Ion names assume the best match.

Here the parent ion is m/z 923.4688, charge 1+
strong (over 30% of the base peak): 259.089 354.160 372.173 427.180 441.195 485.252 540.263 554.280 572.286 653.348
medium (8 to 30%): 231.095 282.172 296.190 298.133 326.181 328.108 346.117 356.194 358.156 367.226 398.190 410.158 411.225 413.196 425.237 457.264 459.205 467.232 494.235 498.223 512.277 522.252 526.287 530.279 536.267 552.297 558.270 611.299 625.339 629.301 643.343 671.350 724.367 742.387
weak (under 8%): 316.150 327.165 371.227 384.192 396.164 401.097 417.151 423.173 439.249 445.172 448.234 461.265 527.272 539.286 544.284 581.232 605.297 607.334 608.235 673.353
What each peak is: y5 at 552.30; b2 at 259.09; b3 at 372.17; b4 at 485.25; b5 at 572.29; b6 at 671.35; b7 at 742.39; b5-H2O at 554.28; b6-H2O at 653.35; b7-H2O at 724.37; a2 at 231.10; a4 at 457.26; a5 at 544.28; internal LSVA at 371.23
Best candidate: EEILSVAY
Confidence in the match: 0.99
Also possible: none
Modifications: none; Formula: C42H66N8O15; Theoretical neutral mass: 922.4648 Da; Bonds covered: 6 of 7; From protein: Nucleolar RNA helicase 2 (DDX21, Q9NR30); Precursor neutral mass: 922.462 Da; Stretches of unproven order: none

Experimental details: The sample comes from Homo sapiens. Experimental condition: material: pleural effusion cells; clinical group: epithelioid malignant pleural mesothelioma; extract: HLA class I peptides (W6/32 immunoprecipitation). These are peptides measured without any protease digest. Acquisition was done on Bruker Daltonics timsTOF series.